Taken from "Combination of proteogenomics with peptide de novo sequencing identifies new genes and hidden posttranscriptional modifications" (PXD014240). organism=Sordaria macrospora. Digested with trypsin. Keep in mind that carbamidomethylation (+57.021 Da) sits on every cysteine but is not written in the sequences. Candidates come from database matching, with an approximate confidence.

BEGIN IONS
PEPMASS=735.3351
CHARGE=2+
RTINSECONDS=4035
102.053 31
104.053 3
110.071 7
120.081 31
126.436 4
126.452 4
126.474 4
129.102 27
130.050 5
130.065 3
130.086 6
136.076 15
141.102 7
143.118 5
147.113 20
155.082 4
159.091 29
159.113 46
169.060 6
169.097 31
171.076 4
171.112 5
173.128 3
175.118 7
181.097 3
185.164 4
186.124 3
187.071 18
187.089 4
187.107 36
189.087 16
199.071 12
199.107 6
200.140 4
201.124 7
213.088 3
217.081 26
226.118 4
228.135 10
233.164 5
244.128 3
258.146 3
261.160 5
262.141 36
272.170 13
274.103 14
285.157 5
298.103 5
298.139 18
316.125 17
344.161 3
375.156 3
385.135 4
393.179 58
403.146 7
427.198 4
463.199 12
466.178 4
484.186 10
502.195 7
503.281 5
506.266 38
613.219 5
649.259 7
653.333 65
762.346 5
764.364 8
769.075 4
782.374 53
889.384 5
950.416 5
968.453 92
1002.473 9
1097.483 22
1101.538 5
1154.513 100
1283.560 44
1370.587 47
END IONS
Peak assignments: 104.053 imm M, 120.081 imm F, 129.102 y1-H2O, 130.086 y1-NH3, 147.113 y1, 159.091 imm W, 159.113 a2, 169.060 EG-H2O internal, 169.097 b2-H2O, 187.071 EG internal, 187.107 b2, 189.087 SE-CO internal, 199.071 SE-H2O internal, 217.081 SE internal, 233.164 FL-CO internal, 244.128 y2-H2O, 261.160 FL internal, 262.141 y2, 274.103 SEG internal, 298.139 b3-H2O, 393.179 y3, 403.146 SEGE internal, 463.199 WEF internal, 502.195 EGEW internal, 506.266 y4, 653.333 y5, 764.364 y6-H2O, 782.374 y6, 968.453 y7, 1154.513 y9, 1283.560 y10, 1370.587 y11
Sequence: VSEGEWEFLMDK
Estimated probability: 99%
Molecular formula: C66H96N14O22S; Calculated monoisotopic mass: 1468.6544 Da; Matched intensity: 76%; Backbone bonds with an ion: 10 of 11; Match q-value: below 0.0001; Protein match: Thymocyte nuclear protein 1 (SMACR_08548, A0A8S9A039); Position in protein: 353-364; Organism: Sordaria macrospora